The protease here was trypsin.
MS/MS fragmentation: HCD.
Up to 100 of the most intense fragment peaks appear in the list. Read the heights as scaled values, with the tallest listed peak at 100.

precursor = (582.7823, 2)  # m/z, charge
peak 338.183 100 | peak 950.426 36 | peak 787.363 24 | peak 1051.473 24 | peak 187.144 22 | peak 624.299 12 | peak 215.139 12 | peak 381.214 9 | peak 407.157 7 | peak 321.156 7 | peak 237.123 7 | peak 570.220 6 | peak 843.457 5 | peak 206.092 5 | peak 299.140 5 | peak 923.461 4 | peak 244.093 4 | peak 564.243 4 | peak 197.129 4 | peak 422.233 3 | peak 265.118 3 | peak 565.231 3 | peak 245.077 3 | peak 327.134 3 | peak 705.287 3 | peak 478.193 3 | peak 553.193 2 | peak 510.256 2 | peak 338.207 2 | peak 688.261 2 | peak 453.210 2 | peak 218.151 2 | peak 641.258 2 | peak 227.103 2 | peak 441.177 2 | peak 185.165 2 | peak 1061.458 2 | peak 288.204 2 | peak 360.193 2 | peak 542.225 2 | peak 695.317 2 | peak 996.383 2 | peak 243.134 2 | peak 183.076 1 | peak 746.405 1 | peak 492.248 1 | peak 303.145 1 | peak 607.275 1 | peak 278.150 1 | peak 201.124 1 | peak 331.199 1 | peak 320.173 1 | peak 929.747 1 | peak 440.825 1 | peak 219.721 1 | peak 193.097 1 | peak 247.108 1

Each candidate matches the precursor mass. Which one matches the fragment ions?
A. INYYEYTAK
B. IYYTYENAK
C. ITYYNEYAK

The peptide is ITYYNEYAK (C). Matched b and y ions: 2 for A, 3 for B and 8 for C.

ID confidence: 0.99
Ion assignments:
950.43 y7
787.36 y6
1051.47 y8
187.14 a2
624.30 y5
215.14 b2
381.21 y3
407.16 internal YNE
237.12 internal TY-CO
570.22 internal YYNE
299.14 internal YY-CO
244.09 internal NE
197.13 b2-H2O
265.12 internal TY
327.13 internal YY
478.19 internal NEYA
510.26 y4
218.15 y2
441.18 internal YYN
360.19 b3-H2O
542.23 internal TYYN
492.25 y4-H2O
607.28 y5-NH3
201.12 y2-NH3
247.11 internal TY-H2O